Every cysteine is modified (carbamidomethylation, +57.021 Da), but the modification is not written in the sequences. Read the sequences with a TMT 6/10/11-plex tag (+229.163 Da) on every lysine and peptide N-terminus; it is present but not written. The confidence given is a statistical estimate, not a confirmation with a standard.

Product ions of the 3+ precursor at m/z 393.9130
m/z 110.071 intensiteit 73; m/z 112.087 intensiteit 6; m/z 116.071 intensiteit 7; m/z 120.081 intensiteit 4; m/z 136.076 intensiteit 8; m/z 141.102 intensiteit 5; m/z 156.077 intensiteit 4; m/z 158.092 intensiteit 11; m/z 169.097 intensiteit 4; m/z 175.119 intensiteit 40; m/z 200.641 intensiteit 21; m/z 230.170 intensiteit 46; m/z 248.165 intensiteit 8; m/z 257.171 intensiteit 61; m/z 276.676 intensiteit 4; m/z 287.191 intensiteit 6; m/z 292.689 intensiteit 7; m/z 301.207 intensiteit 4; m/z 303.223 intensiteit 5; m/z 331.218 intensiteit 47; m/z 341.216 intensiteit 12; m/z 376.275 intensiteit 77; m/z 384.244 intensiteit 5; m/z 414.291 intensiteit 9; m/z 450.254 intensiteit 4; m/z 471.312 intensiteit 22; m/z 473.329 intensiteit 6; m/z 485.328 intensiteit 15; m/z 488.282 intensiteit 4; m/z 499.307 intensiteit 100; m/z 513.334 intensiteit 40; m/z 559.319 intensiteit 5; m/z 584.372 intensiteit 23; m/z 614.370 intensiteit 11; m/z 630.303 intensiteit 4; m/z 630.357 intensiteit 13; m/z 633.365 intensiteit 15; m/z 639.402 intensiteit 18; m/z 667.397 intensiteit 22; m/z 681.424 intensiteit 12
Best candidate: TPAPAHK
P(correct): 0.95
Could also be: none found
PTMs: only the fixed ones | Chemical formula: C48[13C]8H92N12[15N]2O13 | Monoisotopic mass: 1178.7177 Da | Explained intensity: 73% | Backbone bonds with an ion: 5 of 6 | From protein: Dihydrolipoyllysine-residue succinyltransferase component of 2-oxoglutarate dehydrogenase complex, mitochondrial (Dlst, Q9D2G2) | Protein positions: 159-165 | Organism: Mus musculus | Neutral mass: 1178.717 Da | Residues the ladder does not order: P2-A3
Identified fragments:
499.307 b3
376.275 y1
110.071 Imm-H
257.171 y2^2
331.218 b1
230.170 tag ion
513.334 y2
584.372 y3
667.397 b5
471.312 a3
639.402 a5
681.424 y4
341.216 y4^2
292.689 y3^2
303.223 a1
141.102 internal PA-CO
169.097 internal PA

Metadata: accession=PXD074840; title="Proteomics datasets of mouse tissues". Organism of origin: Mus musculus. Sample details: strain: C57BL/6N; sex: male and female mixed in TMT set. The protease here was trypsin. Mass spectrometer: Orbitrap Exploris 240. Fragmentation method: HCD.